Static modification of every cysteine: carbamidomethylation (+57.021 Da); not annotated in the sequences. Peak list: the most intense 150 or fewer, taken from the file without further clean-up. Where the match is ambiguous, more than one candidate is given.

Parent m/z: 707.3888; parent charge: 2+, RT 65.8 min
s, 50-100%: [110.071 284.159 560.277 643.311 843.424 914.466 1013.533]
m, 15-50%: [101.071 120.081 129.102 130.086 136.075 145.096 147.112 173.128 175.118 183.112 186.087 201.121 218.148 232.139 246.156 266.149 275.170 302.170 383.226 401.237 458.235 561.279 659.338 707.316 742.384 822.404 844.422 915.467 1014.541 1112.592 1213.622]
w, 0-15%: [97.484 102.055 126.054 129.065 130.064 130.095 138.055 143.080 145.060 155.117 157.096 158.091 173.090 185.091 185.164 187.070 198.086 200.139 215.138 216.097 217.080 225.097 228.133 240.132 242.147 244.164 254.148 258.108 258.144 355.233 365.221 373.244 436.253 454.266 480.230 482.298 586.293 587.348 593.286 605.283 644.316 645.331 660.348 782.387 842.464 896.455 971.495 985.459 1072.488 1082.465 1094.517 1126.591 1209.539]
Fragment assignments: 175.118 y1 +R | 458.235 y4 +GPE | 586.293 y5 +Q | 643.311 y6 +G | 742.384 y7 +V | 843.424 y8 +T | 914.466 y9 +A | 1013.533 y10 +V | 1112.592 y11 +V | 201.121 b2 +VT | 302.170 b3 +T | 401.237 b4 +V | 158.091 y1-17 | 896.455 y9-18 | 183.112 b2-18 | 284.159 b3-18 | 383.226 b4-18 | 482.298 b5-18 | 173.128 a2 | 373.244 a4 | 129.102 internal-VG-28 | 145.096 internal-AT-28 | 157.096 internal-VG | 173.090 internal-AT | 186.087 internal-GQ | 240.132 internal-TVG-18 | 258.144 internal-TVG | 101.071 imm Q | 102.055 imm E | 644.316 y6 isotope | 844.422 y8 isotope | 915.467 y9 isotope | 1014.541 y10 isotope
Possible sequences:
* VTTVVATVGQGPER (very high)
Modified residues: none
Theoretical neutral mass: 1412.7623 Da
Explained intensity: 56%
Backbone bonds with an ion: 10 of 13
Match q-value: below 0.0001
Taxon: Mus musculus
Order taken from the database: V1-T2, G11-E13

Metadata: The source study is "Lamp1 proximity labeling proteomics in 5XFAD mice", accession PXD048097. organism=Mus musculus. The sample: treatment: proximity labeling with Lamp1 bait. Cleavage enzyme: trypsin. Measured on Q Exactive (HCD).